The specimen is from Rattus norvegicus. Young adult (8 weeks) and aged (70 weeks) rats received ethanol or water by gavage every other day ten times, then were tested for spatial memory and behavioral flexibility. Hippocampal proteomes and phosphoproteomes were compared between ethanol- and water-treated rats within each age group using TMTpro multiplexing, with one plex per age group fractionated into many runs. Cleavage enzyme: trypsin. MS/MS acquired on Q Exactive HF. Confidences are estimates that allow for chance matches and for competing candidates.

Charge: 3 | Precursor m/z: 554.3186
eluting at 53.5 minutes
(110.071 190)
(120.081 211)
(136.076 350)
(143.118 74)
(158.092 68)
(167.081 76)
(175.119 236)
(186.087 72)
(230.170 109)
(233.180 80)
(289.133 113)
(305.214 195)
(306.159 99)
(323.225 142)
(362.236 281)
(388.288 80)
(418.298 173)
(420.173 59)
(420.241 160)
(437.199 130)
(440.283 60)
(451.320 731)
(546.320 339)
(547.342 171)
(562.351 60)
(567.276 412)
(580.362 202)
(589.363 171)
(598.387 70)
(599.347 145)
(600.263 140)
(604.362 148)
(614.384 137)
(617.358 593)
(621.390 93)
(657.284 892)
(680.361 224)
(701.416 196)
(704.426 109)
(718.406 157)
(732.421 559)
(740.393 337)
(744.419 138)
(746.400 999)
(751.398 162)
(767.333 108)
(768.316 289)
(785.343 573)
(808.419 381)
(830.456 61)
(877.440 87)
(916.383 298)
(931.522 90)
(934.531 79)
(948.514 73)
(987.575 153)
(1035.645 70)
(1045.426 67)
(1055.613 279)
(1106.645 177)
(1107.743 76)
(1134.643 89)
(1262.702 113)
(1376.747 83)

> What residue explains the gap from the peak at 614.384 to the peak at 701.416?
The separation is 87.032, consistent with serine (S) at residue mass 87.032.

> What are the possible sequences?
1. (tmtpro)-LEGQVESYK(tmtpro)	99%

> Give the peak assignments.
ion	m/z
y1 +K(tmtpro)	451.320
y2 +Y	614.384
y3 +S	701.416
y4 +E	830.456
b1 +(tmtpro)-L	418.298
b2 +E	547.342
b3 +G	604.362
b4 +Q	732.421
a4	704.426
imm. Y	136.076
cleaved tag	305.214
Likely interfering peptide: (tmtpro)-GPSAEMQGYMMR/3 at m/z 554.60, with y1 175.119, y2 306.159, y3 437.199, b3 546.320, y4 600.263, b4 617.358, y5 657.284, b5 746.400, y6 785.343, b6 877.440, y7 916.383, y8 1045.426